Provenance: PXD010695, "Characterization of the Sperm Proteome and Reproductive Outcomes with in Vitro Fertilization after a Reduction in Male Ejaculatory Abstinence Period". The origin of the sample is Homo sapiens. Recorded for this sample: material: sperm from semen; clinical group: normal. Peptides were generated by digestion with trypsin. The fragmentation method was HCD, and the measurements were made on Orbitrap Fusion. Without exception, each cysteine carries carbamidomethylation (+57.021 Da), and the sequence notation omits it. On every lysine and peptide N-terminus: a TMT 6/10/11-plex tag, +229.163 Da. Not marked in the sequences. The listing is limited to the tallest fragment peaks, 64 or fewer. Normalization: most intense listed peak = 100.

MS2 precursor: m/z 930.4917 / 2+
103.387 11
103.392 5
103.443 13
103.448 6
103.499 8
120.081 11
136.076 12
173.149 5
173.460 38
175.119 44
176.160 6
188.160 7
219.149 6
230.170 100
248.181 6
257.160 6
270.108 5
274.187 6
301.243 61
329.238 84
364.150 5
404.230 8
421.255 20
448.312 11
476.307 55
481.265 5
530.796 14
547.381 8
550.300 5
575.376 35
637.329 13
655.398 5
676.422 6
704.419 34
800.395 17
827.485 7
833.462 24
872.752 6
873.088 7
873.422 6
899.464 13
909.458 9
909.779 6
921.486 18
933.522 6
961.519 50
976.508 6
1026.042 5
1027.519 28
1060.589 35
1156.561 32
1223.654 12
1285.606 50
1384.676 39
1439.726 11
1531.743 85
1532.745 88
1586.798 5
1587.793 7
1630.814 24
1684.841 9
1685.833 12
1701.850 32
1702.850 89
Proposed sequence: VFVEEQVYSEFVR
Conf.: very high, 99%
Not ruled out: nothing close
Modifications: only the fixed ones
Theoretical neutral mass: 1858.9668 Da
Precursor mass error: +1.1 ppm
Explained intensity: 74%
Protein: Retinaldehyde dehydrogenase 3 (ALDH1A3, P47895)
Neutral mass: 1858.969 Da
Residues the ladder does not order: none
Peak assignments:
m/z 230.170: intact tag
m/z 1532.745: y12+i
m/z 1531.743: y12
m/z 329.238: b1
m/z 301.243: a1
m/z 476.307: b2
m/z 1285.606: y10
m/z 961.519: b6
m/z 175.119: y1
m/z 1384.676: y11
m/z 575.376: b3
m/z 1060.589: b7
m/z 704.419: b4
m/z 1156.561: y9
m/z 1027.519: y8
m/z 833.462: b5
m/z 421.255: y3
m/z 921.486: parent-H2O^2
m/z 800.395: y6
m/z 899.464: y7
m/z 637.329: y5
m/z 1223.654: b8
m/z 136.076: immonium Y
m/z 1439.726: b10
m/z 448.312: a2
m/z 120.081: immonium F
m/z 404.230: y3-NH3
m/z 547.381: a3
m/z 1587.793: b11+i
m/z 257.160: y2-NH3
m/z 274.187: y2
m/z 676.422: a4
m/z 933.522: a6
m/z 550.300: y4
m/z 364.150: internal-SEF
m/z 1586.798: b11